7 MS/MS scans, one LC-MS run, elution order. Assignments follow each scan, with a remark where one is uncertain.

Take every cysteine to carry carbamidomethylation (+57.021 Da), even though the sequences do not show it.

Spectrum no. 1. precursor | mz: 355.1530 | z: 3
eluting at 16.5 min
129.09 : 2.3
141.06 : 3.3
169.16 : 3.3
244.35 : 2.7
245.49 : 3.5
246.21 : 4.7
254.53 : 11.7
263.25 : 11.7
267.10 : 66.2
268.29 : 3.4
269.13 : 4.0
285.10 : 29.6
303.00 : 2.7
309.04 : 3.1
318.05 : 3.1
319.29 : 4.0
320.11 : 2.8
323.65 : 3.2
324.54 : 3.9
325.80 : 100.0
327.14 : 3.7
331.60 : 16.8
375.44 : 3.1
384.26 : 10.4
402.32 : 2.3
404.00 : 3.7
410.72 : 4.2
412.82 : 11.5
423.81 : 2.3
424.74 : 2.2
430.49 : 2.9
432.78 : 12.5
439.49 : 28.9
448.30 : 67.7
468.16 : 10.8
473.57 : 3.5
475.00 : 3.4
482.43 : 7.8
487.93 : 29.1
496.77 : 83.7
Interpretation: APAVAEENPK with a calcium ion in place of two protons (+37.947 Da) (unlocalised)
Confidence: 85%
Protein: Insulin-like growth factor-binding protein 6 (IGFBP6, P24592)
Protein positions: 109-118
Neutral mass: 1062.437 Da
Peak identities:
263.25  y4^2
412.82  y7^2
448.30  y8^2
496.77  y9^2
169.16  b2
487.93  y9-18^2
141.06  a2

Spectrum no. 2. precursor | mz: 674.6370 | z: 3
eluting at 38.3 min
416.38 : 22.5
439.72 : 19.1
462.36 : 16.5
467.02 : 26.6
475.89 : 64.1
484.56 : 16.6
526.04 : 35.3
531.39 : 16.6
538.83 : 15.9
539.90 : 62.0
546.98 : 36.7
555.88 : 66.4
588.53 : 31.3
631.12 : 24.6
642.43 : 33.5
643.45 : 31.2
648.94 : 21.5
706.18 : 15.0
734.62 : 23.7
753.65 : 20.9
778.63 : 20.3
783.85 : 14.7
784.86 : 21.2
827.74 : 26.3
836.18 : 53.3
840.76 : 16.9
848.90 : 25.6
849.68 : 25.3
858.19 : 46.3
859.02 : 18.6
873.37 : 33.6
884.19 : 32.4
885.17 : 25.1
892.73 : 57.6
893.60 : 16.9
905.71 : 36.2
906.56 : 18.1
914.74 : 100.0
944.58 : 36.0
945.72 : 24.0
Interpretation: GHLFLQTDQPIYNPGQR + a calcium ion in place of two protons (+37.947 Da) (site open)
Confidence: 90%
Neutral mass: 2020.889 Da
Peak identities:
944.58  y8
784.86  y13^2
858.19  y14^2
914.74  y15^2
475.89  b8^2
539.90  b9^2
588.53  b10^2
945.72  y8 M+1

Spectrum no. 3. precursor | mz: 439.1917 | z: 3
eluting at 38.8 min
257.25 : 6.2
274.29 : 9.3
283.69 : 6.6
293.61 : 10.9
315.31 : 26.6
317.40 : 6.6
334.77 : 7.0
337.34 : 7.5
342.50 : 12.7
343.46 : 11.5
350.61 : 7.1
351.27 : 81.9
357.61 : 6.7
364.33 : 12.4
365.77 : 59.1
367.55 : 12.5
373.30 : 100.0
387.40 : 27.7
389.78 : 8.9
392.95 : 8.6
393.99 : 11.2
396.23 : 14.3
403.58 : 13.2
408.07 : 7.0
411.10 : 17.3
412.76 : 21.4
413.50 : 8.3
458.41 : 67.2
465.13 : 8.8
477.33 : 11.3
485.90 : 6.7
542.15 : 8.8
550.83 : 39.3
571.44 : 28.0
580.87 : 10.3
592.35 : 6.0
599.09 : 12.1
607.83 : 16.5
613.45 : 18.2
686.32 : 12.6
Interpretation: TNFDNDIALVR, carrying a calcium ion in place of two protons (+37.947 Da) at an undetermined site
Confidence: 90%
Protein: Complement C1s subcomponent (C1S, P09871)
Protein positions: 524-534
Neutral mass: 1314.553 Da
Peak identities:
274.29  y2
387.40  y3
458.41  y4
477.33  y8^2
550.83  y9^2
607.83  y10^2
373.30  b6^2
257.25  y2-17
334.77  y6-18^2
364.33  b6-18^2
571.44  y5 or b10^2

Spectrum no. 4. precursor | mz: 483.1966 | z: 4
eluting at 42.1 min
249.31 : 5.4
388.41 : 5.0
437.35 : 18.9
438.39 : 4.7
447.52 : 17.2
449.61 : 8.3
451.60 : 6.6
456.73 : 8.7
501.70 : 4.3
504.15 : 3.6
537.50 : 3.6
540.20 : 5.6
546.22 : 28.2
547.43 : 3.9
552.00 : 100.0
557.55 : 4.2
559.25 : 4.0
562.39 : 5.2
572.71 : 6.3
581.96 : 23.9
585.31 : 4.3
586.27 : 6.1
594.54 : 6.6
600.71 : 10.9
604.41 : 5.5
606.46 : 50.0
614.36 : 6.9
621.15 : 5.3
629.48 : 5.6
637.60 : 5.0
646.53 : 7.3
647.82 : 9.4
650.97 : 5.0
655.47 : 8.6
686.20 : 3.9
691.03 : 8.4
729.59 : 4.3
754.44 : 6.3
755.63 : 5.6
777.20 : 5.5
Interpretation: LYGSEAFATDFQDSAAAK with a calcium ion in place of two protons (+37.947 Da); the site is not settled
Confidence: 40%
Neutral mass: 1928.757 Da
Peak identities:
447.52  y5
546.22  y10^2
581.96  y11^2
655.47  y12^2
691.03  y13^2
621.15  b6

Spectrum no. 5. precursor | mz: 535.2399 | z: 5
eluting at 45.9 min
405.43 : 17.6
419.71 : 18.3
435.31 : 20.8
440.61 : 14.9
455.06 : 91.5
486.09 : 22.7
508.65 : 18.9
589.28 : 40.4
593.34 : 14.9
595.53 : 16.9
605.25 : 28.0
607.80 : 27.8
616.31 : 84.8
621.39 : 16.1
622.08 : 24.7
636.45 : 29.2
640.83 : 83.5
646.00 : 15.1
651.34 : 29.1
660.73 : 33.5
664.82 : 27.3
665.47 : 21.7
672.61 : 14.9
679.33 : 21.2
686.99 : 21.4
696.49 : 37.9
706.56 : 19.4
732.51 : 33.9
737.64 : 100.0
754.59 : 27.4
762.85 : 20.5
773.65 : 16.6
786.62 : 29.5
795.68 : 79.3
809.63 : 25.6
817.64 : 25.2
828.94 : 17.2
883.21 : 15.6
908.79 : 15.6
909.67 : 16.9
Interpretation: LVRPEVDVMCTAFHDNEETFLK + a sodium ion in place of a proton (+21.982 Da) (site open)
Confidence: 90%
Protein: Albumin (ALB, P02768)
Protein positions: 139-160
Neutral mass: 2671.163 Da
Peak identities:
737.64  y12^2
817.64  y13^2
883.21  y14^2
589.28  y14^3
660.73  y16^3
595.53  b5
809.63  b7
405.43  b7^2
455.06  b8^2

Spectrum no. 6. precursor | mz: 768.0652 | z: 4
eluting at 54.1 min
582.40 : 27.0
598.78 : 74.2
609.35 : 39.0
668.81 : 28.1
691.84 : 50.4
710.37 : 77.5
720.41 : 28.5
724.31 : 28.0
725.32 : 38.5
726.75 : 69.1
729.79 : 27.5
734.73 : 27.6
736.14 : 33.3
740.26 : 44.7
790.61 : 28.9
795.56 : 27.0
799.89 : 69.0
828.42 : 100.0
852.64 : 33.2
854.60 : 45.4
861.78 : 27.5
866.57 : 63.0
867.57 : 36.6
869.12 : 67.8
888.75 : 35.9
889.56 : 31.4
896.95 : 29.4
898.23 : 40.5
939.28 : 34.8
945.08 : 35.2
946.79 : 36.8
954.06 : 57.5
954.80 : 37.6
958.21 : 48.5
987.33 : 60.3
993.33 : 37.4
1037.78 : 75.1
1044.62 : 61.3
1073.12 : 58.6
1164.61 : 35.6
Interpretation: TAGTSGCSKESLAYSESEWGPSLDDYDR isolated at M+1
Confidence: 30%
Neutral mass: 3068.232 Da (M+1 peak)
Peak identities:
720.41  y12^2
828.42  y14^2

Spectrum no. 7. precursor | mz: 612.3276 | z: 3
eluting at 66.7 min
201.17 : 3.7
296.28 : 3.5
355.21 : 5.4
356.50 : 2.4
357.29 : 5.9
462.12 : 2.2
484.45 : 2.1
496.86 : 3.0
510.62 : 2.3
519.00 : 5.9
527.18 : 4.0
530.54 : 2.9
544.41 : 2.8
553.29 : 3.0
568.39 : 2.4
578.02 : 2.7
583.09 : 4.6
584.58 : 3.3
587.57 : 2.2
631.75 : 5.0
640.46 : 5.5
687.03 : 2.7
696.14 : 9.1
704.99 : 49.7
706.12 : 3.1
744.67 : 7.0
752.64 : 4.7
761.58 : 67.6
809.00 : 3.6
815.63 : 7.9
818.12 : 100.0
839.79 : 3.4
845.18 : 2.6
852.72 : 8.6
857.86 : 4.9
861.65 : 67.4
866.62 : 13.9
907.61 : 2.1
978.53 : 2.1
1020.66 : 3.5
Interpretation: LSLLEELSLAENQLLK + a sodium ion in place of a proton (+21.982 Da) (site open)
Confidence: 90%
Protein: Mimecan (OGN, P20774)
Protein positions: 166-181
Neutral mass: 1833.961 Da
Peak identities:
744.67  y6
815.63  y7
704.99  y12^2
761.58  y13^2
818.12  y14^2
861.65  y15^2
201.17  b2
907.61  b8
1020.66  b9
845.18  b15^2
484.45  y4-17
696.14  y12-18^2
852.72  y15-18^2
296.28  b3-18

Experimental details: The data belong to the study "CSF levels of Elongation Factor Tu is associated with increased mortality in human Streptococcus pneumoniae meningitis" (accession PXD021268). Species: Homo sapiens. CSF protein normalised to 200 µg/ml, pelleted, RapiGest denaturation, DTT/iodoacetamide, trypsin digestion; nano RPLC C18 (60 or 180 min gradients) on LTQ Orbitrap Velos, positive mode, data-dependent Top20 CID. Conditions of this sample: material: cerebrospinal fluid; clinical group: pneumococcal meningitis; time: hospital admission, before antibiotics. Proteins were subjected to digestion with trypsin. Precursor fragmentation: CID. Fragment masses are of low resolution, good to about 0.5 m/z.